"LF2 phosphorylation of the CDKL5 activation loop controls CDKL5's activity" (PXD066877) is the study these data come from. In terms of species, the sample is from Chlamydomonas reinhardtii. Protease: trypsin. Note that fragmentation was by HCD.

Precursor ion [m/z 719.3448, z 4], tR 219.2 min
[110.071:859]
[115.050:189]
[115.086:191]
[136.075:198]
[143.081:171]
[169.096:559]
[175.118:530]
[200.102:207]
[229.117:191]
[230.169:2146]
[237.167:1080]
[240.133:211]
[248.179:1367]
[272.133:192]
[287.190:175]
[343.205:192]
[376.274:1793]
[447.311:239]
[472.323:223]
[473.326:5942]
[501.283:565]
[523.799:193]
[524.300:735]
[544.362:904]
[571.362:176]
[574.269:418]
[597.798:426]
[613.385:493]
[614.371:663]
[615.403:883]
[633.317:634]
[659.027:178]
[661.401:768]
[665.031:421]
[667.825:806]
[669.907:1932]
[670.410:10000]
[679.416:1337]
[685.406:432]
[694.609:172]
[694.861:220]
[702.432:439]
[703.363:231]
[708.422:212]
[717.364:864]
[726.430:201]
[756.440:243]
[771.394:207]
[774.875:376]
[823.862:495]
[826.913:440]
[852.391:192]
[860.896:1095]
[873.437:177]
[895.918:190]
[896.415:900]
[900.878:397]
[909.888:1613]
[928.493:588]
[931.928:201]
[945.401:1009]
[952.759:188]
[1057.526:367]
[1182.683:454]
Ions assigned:
473.326	y2
230.169	intact tag
376.274	y1
909.888	b16^2
860.896	b16-98^2
237.167	y2^2
945.401	b17^2
544.362	y3
896.415	b17-98^2
615.403	y4
717.364	b13-98^2
110.071	Imm-H
667.825	b12-98^2
614.371	b4
633.317	b11^2
928.493	b8
501.283	b3
169.096	internal AP
823.862	b14^2
685.406	b5
597.798	b10^2
900.878	b16-18^2
774.875	b14-98^2
1057.526	b9
756.440	b6
240.133	internal AAP
200.102	internal AAG
726.430	y6-17
931.928	b18-98^2
115.086	internal AA-28
115.050	internal GG
143.081	internal AA
Rank 1: [TMT6plex]-AAELAAGDEHAS[Phospho]VDGDAAGGGGAAAPK[TMT6plex]
Est. probability: 99%
Other contenders: none in contention
Elemental formula: C111[13C]8H191N32[15N]2O46P | Monoisotopic mass: 2873.3598 Da | Error: -3.4 ppm | Matched intensity: 54% | Bonds covered: 15 of 26 | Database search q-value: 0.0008 | Order taken from the database: A1-E3, G7-D8, S12-D14, G15-D16, A18-A23